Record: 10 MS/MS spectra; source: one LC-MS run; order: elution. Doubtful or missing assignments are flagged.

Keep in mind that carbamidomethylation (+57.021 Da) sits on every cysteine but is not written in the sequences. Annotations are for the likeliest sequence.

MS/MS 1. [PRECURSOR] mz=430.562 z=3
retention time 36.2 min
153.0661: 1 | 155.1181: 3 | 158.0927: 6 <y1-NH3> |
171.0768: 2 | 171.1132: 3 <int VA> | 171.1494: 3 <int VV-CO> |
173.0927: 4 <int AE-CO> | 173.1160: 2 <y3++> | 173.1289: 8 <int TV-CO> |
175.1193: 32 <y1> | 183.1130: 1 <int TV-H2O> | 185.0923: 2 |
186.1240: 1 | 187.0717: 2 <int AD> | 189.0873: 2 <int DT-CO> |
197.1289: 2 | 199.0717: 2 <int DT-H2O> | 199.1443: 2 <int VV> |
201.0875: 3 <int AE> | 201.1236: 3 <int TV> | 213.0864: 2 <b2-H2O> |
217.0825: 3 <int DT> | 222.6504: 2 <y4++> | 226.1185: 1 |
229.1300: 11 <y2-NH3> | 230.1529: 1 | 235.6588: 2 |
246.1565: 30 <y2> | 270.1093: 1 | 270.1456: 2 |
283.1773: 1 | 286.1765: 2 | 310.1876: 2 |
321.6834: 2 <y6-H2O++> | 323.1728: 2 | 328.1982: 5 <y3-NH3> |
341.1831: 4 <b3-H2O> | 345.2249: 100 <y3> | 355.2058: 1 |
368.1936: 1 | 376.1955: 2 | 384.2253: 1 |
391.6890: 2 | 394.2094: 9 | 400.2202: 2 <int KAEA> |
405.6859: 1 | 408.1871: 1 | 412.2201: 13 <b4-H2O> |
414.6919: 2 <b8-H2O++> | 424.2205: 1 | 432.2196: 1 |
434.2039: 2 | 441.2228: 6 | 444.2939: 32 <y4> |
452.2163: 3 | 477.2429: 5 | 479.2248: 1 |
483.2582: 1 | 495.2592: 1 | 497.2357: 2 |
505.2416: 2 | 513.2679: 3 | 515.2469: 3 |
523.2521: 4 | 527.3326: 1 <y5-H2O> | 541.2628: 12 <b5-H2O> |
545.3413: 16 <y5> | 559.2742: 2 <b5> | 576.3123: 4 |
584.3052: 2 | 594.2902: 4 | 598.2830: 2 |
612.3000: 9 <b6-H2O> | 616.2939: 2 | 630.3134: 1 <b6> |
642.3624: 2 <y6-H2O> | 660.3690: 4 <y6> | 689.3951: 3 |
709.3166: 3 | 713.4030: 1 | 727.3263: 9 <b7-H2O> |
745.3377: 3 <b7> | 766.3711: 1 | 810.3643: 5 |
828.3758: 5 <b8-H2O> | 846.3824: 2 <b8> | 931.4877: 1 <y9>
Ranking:
1. ETKAEADTVVAR | secure, 99%
PTMs: none
Calculated mass: 1288.6623 Da
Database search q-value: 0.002
From protein: Parvulin-like PPIase (SPO0058, Q5LWL7)
Location: 17-28
Species: Ruegeria pomeroyi

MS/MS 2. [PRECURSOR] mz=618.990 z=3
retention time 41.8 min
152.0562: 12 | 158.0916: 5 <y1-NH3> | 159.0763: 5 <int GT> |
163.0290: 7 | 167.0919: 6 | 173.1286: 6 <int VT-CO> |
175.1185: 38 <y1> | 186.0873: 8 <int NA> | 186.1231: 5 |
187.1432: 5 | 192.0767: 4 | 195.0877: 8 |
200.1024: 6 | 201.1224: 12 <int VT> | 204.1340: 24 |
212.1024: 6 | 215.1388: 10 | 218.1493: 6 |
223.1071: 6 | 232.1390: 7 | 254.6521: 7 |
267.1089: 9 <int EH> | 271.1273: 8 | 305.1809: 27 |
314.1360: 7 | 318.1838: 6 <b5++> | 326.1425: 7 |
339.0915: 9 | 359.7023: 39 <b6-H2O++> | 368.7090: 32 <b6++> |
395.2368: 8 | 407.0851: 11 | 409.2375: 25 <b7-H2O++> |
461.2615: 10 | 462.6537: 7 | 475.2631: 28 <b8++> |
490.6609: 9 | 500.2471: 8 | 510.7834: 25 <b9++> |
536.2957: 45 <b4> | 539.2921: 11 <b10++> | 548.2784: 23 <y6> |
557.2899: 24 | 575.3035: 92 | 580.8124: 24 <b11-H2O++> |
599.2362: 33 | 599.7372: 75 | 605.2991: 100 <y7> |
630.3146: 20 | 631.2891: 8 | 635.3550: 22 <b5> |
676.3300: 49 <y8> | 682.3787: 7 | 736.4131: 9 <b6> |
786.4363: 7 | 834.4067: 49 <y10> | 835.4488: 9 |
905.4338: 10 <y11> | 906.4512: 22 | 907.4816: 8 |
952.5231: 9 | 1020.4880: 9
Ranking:
1. IREHVTVNAGTAGGGGTTR selected as M+1 | secure, 99%
PTMs: none
Calculated mass: 1852.9504 Da
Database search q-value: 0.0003
From protein: Acyl-[acyl-carrier-protein]--UDP-N-acetylglucosamine O-acyltransferase (lpxA, Q5LSU3)
Location: 88-106
Species: Ruegeria pomeroyi

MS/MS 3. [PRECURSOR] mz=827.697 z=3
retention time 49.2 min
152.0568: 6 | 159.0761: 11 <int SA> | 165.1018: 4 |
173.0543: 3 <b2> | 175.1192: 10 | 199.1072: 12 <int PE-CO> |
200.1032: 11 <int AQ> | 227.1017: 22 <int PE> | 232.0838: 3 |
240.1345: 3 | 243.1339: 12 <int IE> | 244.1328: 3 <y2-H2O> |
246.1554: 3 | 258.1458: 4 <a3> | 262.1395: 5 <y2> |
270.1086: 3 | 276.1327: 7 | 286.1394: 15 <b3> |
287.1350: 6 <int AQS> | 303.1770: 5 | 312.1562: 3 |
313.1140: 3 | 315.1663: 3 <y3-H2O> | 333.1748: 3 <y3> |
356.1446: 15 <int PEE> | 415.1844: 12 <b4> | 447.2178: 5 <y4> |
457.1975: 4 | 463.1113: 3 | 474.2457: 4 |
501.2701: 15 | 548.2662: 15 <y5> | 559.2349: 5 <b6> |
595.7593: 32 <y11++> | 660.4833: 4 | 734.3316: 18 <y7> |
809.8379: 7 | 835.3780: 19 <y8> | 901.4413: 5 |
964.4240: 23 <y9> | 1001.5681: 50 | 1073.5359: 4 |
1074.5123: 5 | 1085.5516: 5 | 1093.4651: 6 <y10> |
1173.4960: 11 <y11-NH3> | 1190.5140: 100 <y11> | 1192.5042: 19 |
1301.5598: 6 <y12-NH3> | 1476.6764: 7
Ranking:
1. GDIEGSSSAAQSAQPEETGETNADK selected as M+2 | secure, 98%
PTMs: none
Calculated mass: 2478.0630 Da
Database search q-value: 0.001
From protein: Hemolysin, putative (SPOA0009, Q5LLL1)
Location: 2-26
Species: Ruegeria pomeroyi

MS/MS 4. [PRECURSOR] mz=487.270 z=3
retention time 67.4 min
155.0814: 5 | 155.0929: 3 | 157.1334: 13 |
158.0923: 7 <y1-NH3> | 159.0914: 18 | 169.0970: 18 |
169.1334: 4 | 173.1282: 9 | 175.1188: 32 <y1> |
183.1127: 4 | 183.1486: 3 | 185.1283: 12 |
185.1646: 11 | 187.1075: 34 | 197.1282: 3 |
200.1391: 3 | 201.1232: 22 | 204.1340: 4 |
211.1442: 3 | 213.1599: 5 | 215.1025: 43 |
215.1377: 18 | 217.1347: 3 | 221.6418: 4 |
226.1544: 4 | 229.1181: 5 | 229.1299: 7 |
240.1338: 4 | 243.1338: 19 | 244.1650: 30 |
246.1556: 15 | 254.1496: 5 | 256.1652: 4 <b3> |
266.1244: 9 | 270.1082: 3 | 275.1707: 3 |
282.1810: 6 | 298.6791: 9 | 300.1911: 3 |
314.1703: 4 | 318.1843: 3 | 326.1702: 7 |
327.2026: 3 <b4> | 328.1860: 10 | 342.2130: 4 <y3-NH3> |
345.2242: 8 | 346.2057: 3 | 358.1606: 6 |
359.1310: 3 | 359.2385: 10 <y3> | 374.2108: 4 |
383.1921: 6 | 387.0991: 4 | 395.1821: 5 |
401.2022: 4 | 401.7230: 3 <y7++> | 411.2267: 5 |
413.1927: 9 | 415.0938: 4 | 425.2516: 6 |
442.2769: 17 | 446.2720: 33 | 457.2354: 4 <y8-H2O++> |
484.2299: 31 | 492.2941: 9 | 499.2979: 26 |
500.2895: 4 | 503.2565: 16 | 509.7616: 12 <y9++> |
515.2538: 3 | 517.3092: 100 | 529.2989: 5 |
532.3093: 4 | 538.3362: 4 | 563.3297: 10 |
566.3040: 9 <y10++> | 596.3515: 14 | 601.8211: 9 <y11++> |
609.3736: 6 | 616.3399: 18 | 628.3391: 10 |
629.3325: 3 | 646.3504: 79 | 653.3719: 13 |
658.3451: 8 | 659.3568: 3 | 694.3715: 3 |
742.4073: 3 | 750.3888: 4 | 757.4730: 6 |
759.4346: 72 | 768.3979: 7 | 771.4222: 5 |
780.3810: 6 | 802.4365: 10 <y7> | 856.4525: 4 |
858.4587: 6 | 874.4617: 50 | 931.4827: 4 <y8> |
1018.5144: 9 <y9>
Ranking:
1. AALALSEGEKEALR selected as M+2 | favoured, 80%
2. KAGPALAAGCAFVAR | outside chance, 5%
3. none of these | outside chance, 15%
More than one sequence is compatible with the scan.

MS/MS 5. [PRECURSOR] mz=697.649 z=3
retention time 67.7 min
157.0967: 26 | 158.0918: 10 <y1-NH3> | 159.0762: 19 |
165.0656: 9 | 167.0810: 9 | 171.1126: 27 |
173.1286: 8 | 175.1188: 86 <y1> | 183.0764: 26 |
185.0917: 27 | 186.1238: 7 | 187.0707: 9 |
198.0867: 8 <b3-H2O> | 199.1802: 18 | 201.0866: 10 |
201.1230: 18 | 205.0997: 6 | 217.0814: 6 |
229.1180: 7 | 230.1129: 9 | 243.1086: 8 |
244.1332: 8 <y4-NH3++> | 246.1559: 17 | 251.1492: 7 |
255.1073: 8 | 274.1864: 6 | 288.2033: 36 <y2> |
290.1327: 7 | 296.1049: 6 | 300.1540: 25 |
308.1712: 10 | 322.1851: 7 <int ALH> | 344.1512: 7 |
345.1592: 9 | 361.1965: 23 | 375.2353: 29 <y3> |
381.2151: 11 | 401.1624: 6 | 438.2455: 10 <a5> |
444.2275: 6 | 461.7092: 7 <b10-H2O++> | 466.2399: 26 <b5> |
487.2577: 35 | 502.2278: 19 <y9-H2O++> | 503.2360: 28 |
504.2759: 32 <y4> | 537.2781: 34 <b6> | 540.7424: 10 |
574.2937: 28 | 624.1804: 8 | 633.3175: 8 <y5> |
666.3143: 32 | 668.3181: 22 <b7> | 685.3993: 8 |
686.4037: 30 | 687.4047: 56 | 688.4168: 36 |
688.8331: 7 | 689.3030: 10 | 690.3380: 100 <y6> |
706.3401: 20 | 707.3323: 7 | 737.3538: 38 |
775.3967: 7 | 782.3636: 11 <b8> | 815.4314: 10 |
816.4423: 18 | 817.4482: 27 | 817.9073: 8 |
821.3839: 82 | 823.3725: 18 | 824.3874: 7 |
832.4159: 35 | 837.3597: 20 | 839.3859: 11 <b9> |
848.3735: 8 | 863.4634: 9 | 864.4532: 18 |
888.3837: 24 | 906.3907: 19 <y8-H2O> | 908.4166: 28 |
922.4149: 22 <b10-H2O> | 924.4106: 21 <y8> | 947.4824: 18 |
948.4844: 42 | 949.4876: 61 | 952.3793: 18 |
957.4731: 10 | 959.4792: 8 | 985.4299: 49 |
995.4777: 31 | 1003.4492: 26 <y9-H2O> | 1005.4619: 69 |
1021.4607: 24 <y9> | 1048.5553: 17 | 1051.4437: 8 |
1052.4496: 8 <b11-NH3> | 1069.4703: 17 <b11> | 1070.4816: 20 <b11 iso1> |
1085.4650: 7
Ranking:
1. GSALHAMNGTEPSM[Oxidation]GEESIR selected as M+1 | secure, 98%
PTMs: oxidation on M14
Calculated mass: 2088.9205 Da
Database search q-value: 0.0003
From protein: Elongation factor Tu (tuf1, Q5LMR5)
Location: 168-187
Species: Ruegeria pomeroyi

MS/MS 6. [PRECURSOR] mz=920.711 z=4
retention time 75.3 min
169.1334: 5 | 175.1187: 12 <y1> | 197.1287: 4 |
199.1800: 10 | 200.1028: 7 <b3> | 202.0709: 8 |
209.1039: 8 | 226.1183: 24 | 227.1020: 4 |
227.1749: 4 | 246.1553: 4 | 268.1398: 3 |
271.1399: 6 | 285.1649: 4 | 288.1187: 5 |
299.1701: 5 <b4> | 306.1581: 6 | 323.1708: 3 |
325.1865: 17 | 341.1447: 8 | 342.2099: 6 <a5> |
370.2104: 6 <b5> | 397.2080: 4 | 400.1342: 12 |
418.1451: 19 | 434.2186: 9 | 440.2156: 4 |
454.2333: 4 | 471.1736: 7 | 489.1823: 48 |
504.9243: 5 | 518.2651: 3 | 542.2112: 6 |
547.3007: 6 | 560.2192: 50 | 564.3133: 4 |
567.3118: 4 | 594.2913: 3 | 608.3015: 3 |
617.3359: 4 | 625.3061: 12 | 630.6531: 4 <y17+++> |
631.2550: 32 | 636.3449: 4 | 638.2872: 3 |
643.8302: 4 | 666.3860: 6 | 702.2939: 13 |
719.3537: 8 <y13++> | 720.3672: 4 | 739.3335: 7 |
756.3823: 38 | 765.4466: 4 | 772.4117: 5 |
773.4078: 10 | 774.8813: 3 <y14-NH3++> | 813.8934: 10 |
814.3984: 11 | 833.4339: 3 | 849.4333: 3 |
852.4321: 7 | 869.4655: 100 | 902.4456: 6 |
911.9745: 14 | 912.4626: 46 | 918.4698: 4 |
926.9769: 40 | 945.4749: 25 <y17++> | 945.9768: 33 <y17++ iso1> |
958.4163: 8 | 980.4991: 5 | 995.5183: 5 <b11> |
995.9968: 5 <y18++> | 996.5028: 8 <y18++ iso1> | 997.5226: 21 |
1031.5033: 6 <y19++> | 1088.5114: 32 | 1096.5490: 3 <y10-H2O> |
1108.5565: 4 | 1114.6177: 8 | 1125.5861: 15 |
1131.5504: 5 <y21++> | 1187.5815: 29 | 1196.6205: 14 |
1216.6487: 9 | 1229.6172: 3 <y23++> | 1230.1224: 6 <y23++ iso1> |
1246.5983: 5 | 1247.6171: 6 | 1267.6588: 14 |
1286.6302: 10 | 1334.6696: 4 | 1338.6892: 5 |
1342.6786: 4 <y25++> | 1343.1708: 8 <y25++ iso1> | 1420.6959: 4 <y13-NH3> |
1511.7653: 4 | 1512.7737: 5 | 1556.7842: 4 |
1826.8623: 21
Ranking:
1. GAAVAPVEQTAPEPVAEATPQVQPEPADETPAQARR selected as M+1 | favoured, 70%
2. GAAVAPVEQ[Deamidated]TAPEPVAEATPQVQPEPADETPAQARR | outside chance, 20%
The 1 Da shift has two readings: isotope or deamidation.
From protein: Peptidoglycan binding domain protein (SPO1354, Q5LTQ9)
Location: 174-209
Species: Ruegeria pomeroyi

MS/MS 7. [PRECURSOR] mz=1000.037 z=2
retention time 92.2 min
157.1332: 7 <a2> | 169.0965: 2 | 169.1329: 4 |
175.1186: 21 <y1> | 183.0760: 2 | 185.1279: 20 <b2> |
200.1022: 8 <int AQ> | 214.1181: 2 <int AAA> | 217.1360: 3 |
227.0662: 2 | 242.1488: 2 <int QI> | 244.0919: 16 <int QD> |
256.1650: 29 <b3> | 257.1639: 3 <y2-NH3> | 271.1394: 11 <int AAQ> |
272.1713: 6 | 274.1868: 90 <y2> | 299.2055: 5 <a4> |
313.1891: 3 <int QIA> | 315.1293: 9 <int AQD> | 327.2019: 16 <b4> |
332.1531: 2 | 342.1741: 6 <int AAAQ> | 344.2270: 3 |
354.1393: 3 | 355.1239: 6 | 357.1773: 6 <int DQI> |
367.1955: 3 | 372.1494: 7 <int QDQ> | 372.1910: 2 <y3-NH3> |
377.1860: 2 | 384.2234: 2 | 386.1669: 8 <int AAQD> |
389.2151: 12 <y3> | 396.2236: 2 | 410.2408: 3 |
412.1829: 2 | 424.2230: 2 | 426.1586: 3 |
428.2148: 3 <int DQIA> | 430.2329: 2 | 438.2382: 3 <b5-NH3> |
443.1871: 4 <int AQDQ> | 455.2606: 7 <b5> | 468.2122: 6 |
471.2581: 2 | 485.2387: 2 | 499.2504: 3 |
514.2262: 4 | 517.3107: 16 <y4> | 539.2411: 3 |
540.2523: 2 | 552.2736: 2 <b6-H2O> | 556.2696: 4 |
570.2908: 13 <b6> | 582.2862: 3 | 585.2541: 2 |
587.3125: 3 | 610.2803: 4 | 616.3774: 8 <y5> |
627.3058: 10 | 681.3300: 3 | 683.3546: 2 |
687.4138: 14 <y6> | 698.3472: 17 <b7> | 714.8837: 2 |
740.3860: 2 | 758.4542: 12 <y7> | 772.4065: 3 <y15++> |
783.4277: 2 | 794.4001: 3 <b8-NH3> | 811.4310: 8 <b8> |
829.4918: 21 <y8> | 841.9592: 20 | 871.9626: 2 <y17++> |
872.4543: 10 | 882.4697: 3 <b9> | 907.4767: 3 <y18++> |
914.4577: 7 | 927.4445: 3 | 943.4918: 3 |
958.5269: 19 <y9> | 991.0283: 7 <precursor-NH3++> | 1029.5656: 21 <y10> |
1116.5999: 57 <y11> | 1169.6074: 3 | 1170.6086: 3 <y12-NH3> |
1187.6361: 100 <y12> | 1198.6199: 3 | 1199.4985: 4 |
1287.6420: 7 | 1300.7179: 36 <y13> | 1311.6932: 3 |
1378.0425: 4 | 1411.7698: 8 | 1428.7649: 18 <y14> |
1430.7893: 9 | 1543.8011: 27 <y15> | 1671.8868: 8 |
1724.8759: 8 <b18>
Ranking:
1. LAAAQDQIASAEAAAVKDVR selected as M+1 | secure, 99%
PTMs: none
Calculated mass: 1997.0542 Da
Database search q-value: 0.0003
From protein: ATP synthase subunit b (atpF, Q5LNH2)
Location: 131-150
Species: Ruegeria pomeroyi

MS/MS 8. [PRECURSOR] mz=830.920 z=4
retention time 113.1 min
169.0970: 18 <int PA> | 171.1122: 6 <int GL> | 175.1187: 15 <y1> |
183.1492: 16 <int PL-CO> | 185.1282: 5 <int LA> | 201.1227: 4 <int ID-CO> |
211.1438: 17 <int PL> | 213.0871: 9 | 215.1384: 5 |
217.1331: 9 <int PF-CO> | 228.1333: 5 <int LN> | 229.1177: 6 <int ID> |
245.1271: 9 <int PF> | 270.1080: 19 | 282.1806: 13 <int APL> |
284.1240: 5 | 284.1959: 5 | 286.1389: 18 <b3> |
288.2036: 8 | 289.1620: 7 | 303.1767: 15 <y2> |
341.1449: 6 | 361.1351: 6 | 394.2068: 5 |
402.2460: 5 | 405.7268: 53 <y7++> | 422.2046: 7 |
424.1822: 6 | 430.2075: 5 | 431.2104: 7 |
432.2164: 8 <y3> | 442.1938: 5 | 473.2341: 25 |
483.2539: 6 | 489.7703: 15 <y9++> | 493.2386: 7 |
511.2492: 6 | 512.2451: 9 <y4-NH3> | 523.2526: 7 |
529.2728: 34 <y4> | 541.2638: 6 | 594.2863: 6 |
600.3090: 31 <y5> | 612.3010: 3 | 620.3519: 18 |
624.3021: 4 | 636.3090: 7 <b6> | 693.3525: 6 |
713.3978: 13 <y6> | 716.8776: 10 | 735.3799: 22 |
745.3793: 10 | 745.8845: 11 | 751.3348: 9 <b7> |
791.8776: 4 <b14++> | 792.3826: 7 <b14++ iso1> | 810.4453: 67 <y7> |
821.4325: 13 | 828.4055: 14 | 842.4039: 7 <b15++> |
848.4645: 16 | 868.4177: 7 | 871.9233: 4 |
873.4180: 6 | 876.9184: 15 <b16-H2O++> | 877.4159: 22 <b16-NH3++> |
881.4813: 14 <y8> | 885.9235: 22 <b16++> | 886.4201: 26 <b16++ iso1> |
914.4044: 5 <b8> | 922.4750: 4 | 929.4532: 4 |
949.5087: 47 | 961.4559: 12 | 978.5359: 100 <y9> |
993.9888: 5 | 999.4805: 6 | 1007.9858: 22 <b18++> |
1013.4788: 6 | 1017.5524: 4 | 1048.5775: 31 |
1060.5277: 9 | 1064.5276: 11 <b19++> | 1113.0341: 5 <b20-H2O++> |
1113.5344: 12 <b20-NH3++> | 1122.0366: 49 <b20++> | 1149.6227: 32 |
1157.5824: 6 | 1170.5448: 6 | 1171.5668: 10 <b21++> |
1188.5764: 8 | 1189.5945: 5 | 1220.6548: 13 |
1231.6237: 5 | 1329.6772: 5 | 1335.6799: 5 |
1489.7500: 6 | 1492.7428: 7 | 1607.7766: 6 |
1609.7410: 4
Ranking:
1. DGLVNHDYVADRLNTSPFIDVPAPLAPEQR selected as M+1 | secure, 99%
PTMs: none
Calculated mass: 3318.6633 Da
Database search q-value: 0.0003
From protein: Aminotransferase, DegT/DnrJ/EryC1/StrS family (SPO1295, Q5LTW5)
Location: 298-327
Species: Ruegeria pomeroyi

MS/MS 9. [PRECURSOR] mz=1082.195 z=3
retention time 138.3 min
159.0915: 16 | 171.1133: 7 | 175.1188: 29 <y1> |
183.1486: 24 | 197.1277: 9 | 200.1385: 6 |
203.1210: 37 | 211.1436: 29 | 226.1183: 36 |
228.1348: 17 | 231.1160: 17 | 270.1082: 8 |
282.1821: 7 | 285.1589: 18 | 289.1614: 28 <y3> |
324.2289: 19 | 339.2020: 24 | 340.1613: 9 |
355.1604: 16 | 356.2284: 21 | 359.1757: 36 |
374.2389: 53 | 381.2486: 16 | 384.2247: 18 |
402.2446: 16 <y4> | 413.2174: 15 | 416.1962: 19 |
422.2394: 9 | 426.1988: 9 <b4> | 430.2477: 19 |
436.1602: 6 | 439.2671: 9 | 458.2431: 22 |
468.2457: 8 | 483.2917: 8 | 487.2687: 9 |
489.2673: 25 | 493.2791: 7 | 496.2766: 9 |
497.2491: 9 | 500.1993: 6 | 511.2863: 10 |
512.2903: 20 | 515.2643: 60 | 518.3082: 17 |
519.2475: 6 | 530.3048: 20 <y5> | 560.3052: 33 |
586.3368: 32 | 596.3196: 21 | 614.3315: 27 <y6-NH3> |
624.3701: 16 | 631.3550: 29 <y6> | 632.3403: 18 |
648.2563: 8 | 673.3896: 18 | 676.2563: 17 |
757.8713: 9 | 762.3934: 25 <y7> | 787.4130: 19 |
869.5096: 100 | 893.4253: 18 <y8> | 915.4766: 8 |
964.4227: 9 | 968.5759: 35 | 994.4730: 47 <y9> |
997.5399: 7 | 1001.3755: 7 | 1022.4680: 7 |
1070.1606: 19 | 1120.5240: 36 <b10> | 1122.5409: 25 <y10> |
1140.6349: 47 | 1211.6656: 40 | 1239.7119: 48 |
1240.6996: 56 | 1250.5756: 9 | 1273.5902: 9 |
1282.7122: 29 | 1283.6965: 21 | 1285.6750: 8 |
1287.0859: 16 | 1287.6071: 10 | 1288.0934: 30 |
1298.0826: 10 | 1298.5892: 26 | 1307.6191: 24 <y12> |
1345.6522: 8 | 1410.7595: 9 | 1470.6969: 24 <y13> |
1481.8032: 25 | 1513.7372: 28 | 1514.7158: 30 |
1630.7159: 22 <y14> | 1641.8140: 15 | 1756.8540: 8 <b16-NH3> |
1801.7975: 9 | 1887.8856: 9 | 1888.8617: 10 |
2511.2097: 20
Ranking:
1. APQEIFDYGVPILGICYGQQTMMTQLGGR selected as M+1 | secure, 99%
PTMs: only the fixed ones
Calculated mass: 3242.5563 Da
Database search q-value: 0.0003
From protein: GMP synthase [glutamine-hydrolyzing] (guaA, Q5LRL6)
Location: 71-99
Species: Ruegeria pomeroyi

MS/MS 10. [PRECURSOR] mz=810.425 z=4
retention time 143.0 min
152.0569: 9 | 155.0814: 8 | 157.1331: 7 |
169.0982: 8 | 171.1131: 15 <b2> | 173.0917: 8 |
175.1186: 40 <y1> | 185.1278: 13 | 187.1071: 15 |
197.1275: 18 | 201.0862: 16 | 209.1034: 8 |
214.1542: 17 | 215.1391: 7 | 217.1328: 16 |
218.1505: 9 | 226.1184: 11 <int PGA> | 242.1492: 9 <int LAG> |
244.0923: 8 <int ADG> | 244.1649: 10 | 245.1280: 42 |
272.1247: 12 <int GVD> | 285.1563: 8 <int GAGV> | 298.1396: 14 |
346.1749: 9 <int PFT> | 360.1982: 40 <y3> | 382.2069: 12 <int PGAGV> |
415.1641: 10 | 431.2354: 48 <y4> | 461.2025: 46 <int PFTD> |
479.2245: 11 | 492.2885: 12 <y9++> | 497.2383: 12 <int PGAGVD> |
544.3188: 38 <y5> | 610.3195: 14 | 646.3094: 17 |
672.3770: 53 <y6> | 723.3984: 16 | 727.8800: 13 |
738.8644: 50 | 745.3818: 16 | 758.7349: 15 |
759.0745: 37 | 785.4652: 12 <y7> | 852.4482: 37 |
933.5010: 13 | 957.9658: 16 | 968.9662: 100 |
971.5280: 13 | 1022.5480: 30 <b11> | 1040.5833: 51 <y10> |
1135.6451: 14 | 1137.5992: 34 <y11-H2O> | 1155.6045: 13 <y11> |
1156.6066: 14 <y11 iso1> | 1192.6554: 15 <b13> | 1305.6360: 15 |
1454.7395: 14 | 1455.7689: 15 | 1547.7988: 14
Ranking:
1. GLPGAGVDIIELGLPFTDPM[Oxidation]ADGPTIQLAGQR selected as M+3 | probable, 85%
2. none of these | outside chance, 15%
PTMs: oxidation on M20
Calculated mass: 3234.6595 Da
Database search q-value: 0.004
From protein: Tryptophan synthase alpha chain (trpA, Q5LV87)
Location: 39-70
Species: Ruegeria pomeroyi

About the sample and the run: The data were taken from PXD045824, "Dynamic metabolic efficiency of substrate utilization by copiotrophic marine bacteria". Organisms in this study: Alteromonas macleodii and Ruegeria pomeroyi DSS-3. Proteins were digested with trypsin. The peptides were measured on Orbitrap Fusion.